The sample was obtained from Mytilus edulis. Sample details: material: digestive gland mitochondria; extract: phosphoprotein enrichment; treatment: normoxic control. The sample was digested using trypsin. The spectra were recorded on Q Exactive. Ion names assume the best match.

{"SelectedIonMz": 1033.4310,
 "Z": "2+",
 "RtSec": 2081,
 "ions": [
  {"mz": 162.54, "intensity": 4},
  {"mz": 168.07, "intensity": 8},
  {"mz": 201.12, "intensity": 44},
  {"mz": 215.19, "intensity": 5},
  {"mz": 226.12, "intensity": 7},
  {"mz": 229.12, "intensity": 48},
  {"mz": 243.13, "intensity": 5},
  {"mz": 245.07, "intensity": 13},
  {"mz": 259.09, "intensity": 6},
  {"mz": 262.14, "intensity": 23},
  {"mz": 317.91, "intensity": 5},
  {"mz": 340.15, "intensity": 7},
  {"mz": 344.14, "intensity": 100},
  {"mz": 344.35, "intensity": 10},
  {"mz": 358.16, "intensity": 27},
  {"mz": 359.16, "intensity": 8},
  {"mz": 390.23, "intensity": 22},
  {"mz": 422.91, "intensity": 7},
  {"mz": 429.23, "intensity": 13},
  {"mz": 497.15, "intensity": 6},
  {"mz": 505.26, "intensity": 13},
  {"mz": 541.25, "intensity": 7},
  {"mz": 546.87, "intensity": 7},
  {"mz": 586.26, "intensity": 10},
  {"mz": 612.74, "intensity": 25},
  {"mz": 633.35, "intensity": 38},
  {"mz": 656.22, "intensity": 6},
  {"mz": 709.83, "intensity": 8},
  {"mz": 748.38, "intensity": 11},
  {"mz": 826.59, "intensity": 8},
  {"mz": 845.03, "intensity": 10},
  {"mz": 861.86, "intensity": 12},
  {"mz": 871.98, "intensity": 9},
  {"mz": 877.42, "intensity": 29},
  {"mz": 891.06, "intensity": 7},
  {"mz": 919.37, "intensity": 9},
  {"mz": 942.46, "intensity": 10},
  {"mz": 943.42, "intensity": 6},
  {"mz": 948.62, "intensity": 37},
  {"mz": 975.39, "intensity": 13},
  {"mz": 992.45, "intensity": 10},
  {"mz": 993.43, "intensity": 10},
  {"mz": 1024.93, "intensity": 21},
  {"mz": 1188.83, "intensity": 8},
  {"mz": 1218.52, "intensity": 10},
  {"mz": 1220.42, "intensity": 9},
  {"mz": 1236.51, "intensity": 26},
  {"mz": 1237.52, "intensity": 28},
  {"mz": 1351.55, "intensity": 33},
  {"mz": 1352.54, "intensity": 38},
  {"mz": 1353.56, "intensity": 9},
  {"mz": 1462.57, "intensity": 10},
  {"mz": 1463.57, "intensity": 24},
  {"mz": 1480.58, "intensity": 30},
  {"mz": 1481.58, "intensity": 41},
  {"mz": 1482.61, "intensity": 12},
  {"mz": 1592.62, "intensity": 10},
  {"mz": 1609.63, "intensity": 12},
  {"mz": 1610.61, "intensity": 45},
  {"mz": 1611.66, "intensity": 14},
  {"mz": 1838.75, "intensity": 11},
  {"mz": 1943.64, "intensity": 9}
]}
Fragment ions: 262.14 (y_2); 390.23 (y_3); 505.26 (y_4); 633.35 (y_5); 748.38 (y_6); 877.42 (y_7); 992.45 (y_8); 1236.51 (y_10); 1351.55 (y_11); 1480.58 (y_12); 1609.63 (y_13); 861.86 (y_14++); 919.37 (y_15++); 229.12 (b_2); 344.14 (b_3); 586.26 (b_5); 1218.52 (y_10-H2O); 1462.57 (y_12-H2O); 1463.57 (y_12-NH3); 1592.62 (y_13-NH3); 975.39 (y_16-NH3++); 201.12 (a_2); 243.13 (int. LE); 245.07 (int. ED); 259.09 (int. EE); 358.16 (int. EDL); 1237.52 (y_10 M+1); 1481.58 (y_12 M+1)
Candidate: VEDLEEDDEDEDKDKDK (confident)
Mods: none
Theoretical neutral mass: 2064.8495 Da
Error: -1.0 ppm
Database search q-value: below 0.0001
From protein: HSP90A (MEDL_57432, A0A8S3UNI6)
Organism: Mytilus edulis
Precursor neutral mass: 2064.847 Da